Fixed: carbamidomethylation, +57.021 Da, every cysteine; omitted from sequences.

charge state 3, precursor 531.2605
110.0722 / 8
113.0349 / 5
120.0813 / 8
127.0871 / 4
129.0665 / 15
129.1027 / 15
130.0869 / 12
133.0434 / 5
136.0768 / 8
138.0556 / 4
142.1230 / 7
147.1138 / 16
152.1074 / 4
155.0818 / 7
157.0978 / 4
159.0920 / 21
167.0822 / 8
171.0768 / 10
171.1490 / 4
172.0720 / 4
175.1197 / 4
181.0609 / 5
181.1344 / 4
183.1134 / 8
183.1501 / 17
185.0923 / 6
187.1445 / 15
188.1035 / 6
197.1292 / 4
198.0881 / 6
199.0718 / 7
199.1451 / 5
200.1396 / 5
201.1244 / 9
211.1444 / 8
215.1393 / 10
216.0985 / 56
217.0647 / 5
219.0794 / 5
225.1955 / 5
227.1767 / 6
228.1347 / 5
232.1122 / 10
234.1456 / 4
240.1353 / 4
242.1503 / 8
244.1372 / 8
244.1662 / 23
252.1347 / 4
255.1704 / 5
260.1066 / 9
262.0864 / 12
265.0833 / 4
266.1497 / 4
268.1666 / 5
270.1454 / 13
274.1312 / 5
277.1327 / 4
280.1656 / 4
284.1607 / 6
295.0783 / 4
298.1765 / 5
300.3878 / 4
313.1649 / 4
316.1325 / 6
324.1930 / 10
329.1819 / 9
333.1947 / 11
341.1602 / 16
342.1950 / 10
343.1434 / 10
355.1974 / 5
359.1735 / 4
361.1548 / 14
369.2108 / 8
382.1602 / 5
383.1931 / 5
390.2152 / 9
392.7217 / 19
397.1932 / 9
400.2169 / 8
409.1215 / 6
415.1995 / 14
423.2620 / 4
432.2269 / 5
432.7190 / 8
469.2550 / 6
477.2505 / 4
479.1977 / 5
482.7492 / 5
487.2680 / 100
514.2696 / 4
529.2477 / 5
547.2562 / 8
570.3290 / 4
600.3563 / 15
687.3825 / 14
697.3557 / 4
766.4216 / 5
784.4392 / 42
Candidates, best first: {"TNLAM[+15.9949]M[+15.9949]NPSLPGWK": 0.99}
PTMs: oxidation on M5 and oxidation on M6 | Molecular formula: C69H110N18O21S2 | Calculated monoisotopic mass: 1590.7534 Da | Precursor mass error: +3.9 ppm | Bond coverage: 11 of 13 | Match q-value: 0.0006 | Protein: Phosphoenolpyruvate carboxykinase, cytosolic [GTP] (PCK1, P35558) | Residues the ladder does not order: T1-N2, M6-N7
Labelled peaks:
147.1138	y1
333.1947	y2
390.2152	y3
487.2680	y4
244.1372	y4++
600.3563	y5
687.3825	y6
784.4392	y7
392.7217	y7++
216.0985	b2
329.1819	b3
400.2169	b4
547.2562	b5
129.1027	y1-H2O
130.0869	y1-NH3
469.2550	y4-H2O
766.4216	y7-H2O
198.0881	b2-H2O
199.0718	b2-NH3
383.1931	b4-NH3
529.2477	b5-H2O
188.1035	a2
127.0871	internal PG-CO
155.0818	internal PG
157.0978	internal PS-CO
167.0822	internal PS-H2O
183.1134	internal SL-H2O
183.1501	internal LP-CO
185.0923	internal PS
200.1396	internal NL-CO
201.1244	internal SL
211.1444	internal LP
219.0794	internal AM[+15.9949]
228.1347	internal NL
262.0864	internal M[+15.9949]N
268.1666	internal LPG
280.1656	internal PSL-H2O
295.0783	internal M[+15.9949]M[+15.9949]
298.1765	internal PSL
341.1602	internal PGW
355.1974	internal SLPG
409.1215	internal M[+15.9949]M[+15.9949]N
479.1977	internal LAM[+15.9949]M[+15.9949]
159.0920	imm(W)

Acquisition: Taxon: Homo sapiens. The enzyme used for digestion was trypsin. Data were collected with HCD fragmentation on Q Exactive.